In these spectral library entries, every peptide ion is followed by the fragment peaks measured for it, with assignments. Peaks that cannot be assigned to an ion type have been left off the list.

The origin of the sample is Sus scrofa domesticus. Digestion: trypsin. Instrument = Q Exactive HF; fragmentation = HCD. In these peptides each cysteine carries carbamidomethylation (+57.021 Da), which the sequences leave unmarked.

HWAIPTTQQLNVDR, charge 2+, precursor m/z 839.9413
[
{159.092, 64} = imm(W);
{175.119, 147} = y1;
{199.108, 36} = int(PT);
{258.125, 133} = int(WA);
{296.151, 371} = a2;
{324.146, 571} = b2;
{377.172, 273} = b3-18;
{395.183, 308} = b3;
{480.274, 124} = a4;
{508.268, 234} = b4;
{586.305, 60} = y10^2+;
{744.400, 28} = y6;
{830.931, 31} = parent-18^2+;
{831.418, 47} = parent-17^2+;
{1074.564, 43} = y9;
{1153.592, 32} = y10-18;
{1154.589, 44} = y10-17;
{1171.608, 1000} = y10;
{1284.696, 167} = y11;
{1355.730, 447} = y12;
{1541.813, 83} = y13
]
Reliability: almost certain, 99%

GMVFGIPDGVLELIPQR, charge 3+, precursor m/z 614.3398
[
{161.075, 159} = a2;
{175.119, 186} = y1;
{185.093, 28} = int(PD-28);
{189.070, 268} = b2;
{200.619, 92} = y3^2+;
{201.123, 43} = y3^2+ M+1;
{205.096, 29} = int(FG);
{213.087, 93} = int(PD);
{215.139, 76} = int(LE-28);
{219.151, 25} = int(VF-28);
{226.119, 88} = int(PQ);
{243.135, 111} = int(LE);
{247.145, 60} = int(VF);
{270.108, 172} = int(PDG);
{286.153, 30} = y2-17;
{288.139, 128} = b3;
{303.178, 35} = y2;
{304.166, 58} = int(VFG);
{356.218, 56} = int(LEL);
{369.177, 187} = int(PDGV);
{382.220, 37} = y3-18;
{383.204, 205} = y3-17;
{400.231, 1000} = y3;
{464.238, 40} = a5;
{482.263, 74} = int(PDGVL);
{492.229, 54} = b5;
{513.314, 344} = y4;
{577.319, 65} = a6;
{605.314, 43} = b6;
{611.304, 110} = int(PDGVLE);
{618.853, 73} = y11^2+;
{626.400, 525} = y5;
{737.430, 38} = y6-18;
{755.441, 445} = y6;
{868.526, 406} = y7;
{874.417, 39} = b9;
{1139.655, 81} = y10;
{1236.698, 127} = y11
]
Reliability: almost certain, 99%

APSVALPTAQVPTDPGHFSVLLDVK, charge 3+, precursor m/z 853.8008
[
{181.097, 94} = int(PT-18);
{185.093, 125} = int(PS);
{199.108, 114} = int(PT);
{200.103, 98} = int(AQ);
{238.119, 220} = b3-18;
{246.182, 362} = y2;
{252.135, 131} = int(PTA-18);
{256.130, 241} = b3;
{258.145, 105} = int(SVA);
{266.150, 284} = int(PSV-18);
{270.145, 143} = int(PTA);
{284.161, 186} = int(PSV);
{301.152, 78} = int(TAQ);
{314.135, 121} = int(PTD);
{327.203, 212} = a4;
{337.188, 217} = b4-18;
{355.198, 498} = b4;
{361.209, 135} = y3;
{398.202, 748} = int(PTAQ);
{408.224, 161} = b5-18;
{426.235, 321} = b5;
{468.283, 184} = int(PSVAL);
{474.292, 80} = y4;
{497.273, 585} = int(PTAQV);
{521.309, 200} = b6-18;
{529.308, 110} = y9^2+;
{539.321, 211} = b6;
{587.377, 105} = y5;
{606.346, 229} = y11^2+;
{625.310, 77} = int(PGHFSV);
{762.907, 196} = y14^2+;
{763.408, 226} = y14^2+ M+1;
{773.481, 142} = y7;
{1011.039, 201} = y19^2+;
{1011.542, 271} = y19^2+ M+1;
{1211.680, 897} = y11;
{1506.795, 93} = y14-18;
{1524.807, 968} = y14;
{1525.813, 1000} = y14 M+1
]
Reliability: almost certain, 99%

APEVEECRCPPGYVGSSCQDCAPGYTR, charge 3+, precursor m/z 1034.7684
[
{227.103, 191} = int(PE);
{276.167, 121} = y2;
{280.130, 49} = b3-18;
{298.141, 276} = b3;
{326.172, 147} = int(PEV);
{369.214, 101} = a4;
{397.209, 112} = b4;
{415.198, 54} = int(PPGY);
{455.216, 61} = int(PEVE);
{496.253, 92} = y4;
{514.266, 53} = int(PPGYV);
{526.253, 72} = b5;
{566.232, 102} = b9^2+;
{576.282, 94} = y5-17;
{593.305, 1000} = y5;
{614.755, 65} = b10^2+;
{664.343, 235} = y6;
{691.794, 131} = b12^2+;
{773.329, 170} = b13^2+;
{822.860, 54} = b14^2+;
{824.373, 565} = y7;
{939.399, 350} = y8;
{971.424, 170} = b8;
{986.419, 284} = y18^2+;
{1050.439, 79} = y9-17;
{1067.458, 258} = y9;
{1103.459, 148} = a9;
{1131.457, 340} = b9;
{1144.494, 59} = y20^2+;
{1224.505, 132} = y21^2+;
{1227.489, 235} = y10;
{1289.031, 110} = y22^2+;
{1314.521, 245} = y11;
{1345.042, 66} = y23-17^2+;
{1353.552, 218} = y23^2+;
{1382.583, 109} = b12;
{1401.555, 180} = y12;
{1403.079, 112} = y24^2+;
{1403.573, 279} = y24^2+ M+1;
{1440.567, 52} = y13-18;
{1441.556, 82} = y13-17;
{1458.578, 762} = y13;
{1467.601, 107} = y25^2+;
{1517.648, 82} = a13;
{1545.647, 162} = b13;
{1557.645, 239} = y14;
{1644.716, 141} = b14;
{1777.742, 58} = y16;
{1874.778, 99} = y17
]
Reliability: almost certain, 99%

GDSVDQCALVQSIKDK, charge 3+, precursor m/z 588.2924
[
{129.102, 644} = y1-18;
{130.086, 97} = y1-17;
{133.043, 159} = imm(C(cam));
{145.061, 310} = a2;
{147.113, 197} = y1;
{173.056, 458} = b2;
{187.108, 288} = y3-17^2+;
{204.080, 123} = int(CA-28);
{216.098, 100} = int(QS);
{228.134, 110} = int(VQ);
{232.075, 190} = int(CA);
{242.077, 394} = b3-18;
{244.093, 513} = int(DQ);
{260.088, 450} = b3;
{262.140, 355} = y2;
{341.144, 189} = b4-18;
{345.159, 259} = int(CAL);
{351.197, 93} = y6-17^2+;
{372.225, 92} = y3-18;
{390.234, 545} = y3;
{404.123, 254} = int(DQC);
{475.158, 251} = int(DQCA);
{503.318, 152} = y4;
{581.320, 306} = y10^2+;
{590.351, 626} = y5;
{636.343, 260} = y11-18^2+;
{636.839, 369} = y11-17^2+;
{645.350, 160} = y11^2+;
{694.351, 126} = y12-17^2+;
{700.401, 205} = y6-18;
{701.385, 494} = y6-17;
{702.861, 694} = y12^2+;
{718.409, 780} = y6;
{752.395, 105} = y13^2+;
{795.915, 91} = y14^2+;
{817.476, 1000} = y7;
{930.561, 596} = y8;
{1001.597, 646} = y9;
{1161.634, 468} = y10
]
Reliability: almost certain, 99%

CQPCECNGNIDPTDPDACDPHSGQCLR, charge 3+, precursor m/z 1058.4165
[
{230.096, 36} = int(PC-28);
{235.119, 64} = int(PH);
{258.091, 77} = int(PC);
{271.086, 33} = b2-18;
{272.070, 65} = b2-17;
{284.124, 33} = int(PDA);
{289.097, 192} = b2;
{296.125, 51} = int(DPT-18);
{314.135, 83} = int(DPT);
{387.134, 123} = int(PCE);
{448.234, 35} = y3;
{468.729, 43} = y8-18^2+;
{477.734, 241} = y8^2+;
{526.218, 39} = int(PTDPD);
{547.166, 69} = int(PCEC);
{559.180, 163} = int(PDACD);
{633.313, 129} = y5;
{650.780, 100} = y11^2+;
{661.208, 61} = int(PCECN);
{675.224, 40} = b5;
{720.346, 260} = y6;
{747.814, 34} = y13-18^2+;
{748.309, 38} = y13-17^2+;
{756.821, 408} = y13^2+;
{814.340, 51} = y14^2+;
{857.410, 54} = y7;
{904.376, 30} = y16-18^2+;
{904.880, 43} = y16-17^2+;
{913.385, 268} = y16^2+;
{936.445, 33} = y8-18;
{937.429, 53} = y8-17;
{954.458, 1000} = y8;
{962.395, 41} = y17-17^2+;
{970.894, 32} = y17^2+;
{971.400, 44} = y17^2+ M+1;
{1069.489, 103} = y9;
{1229.520, 68} = y10;
{1300.554, 123} = y11;
{1443.079, 36} = y25^2+;
{1495.610, 28} = y13-17;
{1512.634, 376} = y13;
{1825.765, 138} = y16
]
Reliability: almost certain, 99%